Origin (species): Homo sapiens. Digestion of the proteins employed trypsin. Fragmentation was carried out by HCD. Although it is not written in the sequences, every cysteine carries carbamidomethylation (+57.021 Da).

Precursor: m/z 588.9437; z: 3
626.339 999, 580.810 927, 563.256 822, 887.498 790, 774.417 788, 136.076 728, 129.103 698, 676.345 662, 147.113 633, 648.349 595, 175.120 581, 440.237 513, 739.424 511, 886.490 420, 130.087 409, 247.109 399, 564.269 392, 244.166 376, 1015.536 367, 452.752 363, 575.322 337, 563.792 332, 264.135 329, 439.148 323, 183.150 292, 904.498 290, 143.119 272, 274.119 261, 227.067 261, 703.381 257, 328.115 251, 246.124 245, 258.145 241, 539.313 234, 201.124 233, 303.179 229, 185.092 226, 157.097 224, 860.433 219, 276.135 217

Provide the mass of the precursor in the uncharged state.
First m/z − 1.00728, then × 3: 1763.809 Da.

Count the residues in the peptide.
Peptide length = 14 residues.

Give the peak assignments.
y1 +R (175.12) | y2 +Q (303.18) | y3 +H (440.24) | y5 +SV (626.34) | y6 +L (739.42) | y7 +F (886.49) | y8 +E (1015.54) | y9-NH3++ (563.79) | b2-H2O (227.07) | b3-H2O (328.12)

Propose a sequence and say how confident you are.
EDTEFQEFLSVHQR (near certain)
Further peaks fit a co-eluting peptide: QYLAQWLEK, charge 2, m/z 589.81; its peaks: y1 (147.11) | y4 (575.32) | y5 (703.38) | y6 (774.42) | y7 (887.50)